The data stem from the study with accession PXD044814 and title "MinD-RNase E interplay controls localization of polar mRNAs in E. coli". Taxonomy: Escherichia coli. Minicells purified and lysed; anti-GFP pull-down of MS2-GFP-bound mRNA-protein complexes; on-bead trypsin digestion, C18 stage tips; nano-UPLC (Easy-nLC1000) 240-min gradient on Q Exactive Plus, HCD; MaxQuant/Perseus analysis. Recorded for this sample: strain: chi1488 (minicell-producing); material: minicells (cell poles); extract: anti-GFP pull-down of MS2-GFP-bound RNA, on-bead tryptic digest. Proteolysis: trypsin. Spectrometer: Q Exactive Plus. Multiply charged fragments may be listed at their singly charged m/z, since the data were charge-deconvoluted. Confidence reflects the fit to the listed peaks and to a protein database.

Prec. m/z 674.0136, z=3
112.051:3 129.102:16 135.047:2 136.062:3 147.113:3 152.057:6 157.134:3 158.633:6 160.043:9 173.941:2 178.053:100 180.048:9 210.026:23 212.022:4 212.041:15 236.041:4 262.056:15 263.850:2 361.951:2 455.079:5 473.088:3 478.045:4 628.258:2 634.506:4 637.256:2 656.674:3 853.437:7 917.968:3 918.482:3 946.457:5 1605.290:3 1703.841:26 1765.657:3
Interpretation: KSTPFAAQVAAERC(+57.02)ADAVK - 60%
Fragment assignments: 129.10 y1-H2O | 147.11 y1 | 946.46 y18++ | 1703.84 b16